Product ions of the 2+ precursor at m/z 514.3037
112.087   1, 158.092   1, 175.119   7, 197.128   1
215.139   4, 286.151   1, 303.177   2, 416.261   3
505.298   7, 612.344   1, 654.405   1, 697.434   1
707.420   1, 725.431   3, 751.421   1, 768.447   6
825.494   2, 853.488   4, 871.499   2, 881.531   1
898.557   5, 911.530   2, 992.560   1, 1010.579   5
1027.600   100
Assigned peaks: 1027.600 is p | 175.119 is y1 | 505.298 is p-H2O^2+ | 768.447 is y6-NH3 | 898.557 is y7 | 853.488 is b7 | 215.139 is a2 | 725.431 is b6 | 416.261 is y3 | 303.177 is y2 | 825.494 is a7 | 286.151 is y2-NH3 | 612.344 is b5 | 654.405 is y5-NH3 | 697.434 is a6 | 112.087 is immonium R-NH3 | 881.531 is y7-NH3 | 707.420 is b6-H2O | 158.092 is y1-NH3
Best match: ELNRVIQR
Confidence: very strong
Not ruled out: n/a
PTMs: none
Theoretical neutral mass: 1026.5934 Da
Precursor mass error: -0.6 ppm
Backbone bonds with an ion: 4 of 7
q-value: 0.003
Specificity: one end was not made by the enzyme
Order not fixed by the main ion series: L2-V5

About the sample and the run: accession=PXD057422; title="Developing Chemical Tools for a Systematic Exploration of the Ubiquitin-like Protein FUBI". The sample was obtained from Homo sapiens. Sample details: strain: HEK293T; material: cell lysate pulldown; extract: neutravidin affinity pulldown. Digestion of the proteins employed trypsin. For these measurements the instrument was Orbitrap Exploris 480. Charge deconvolution was applied to those fragments whose charge was readable.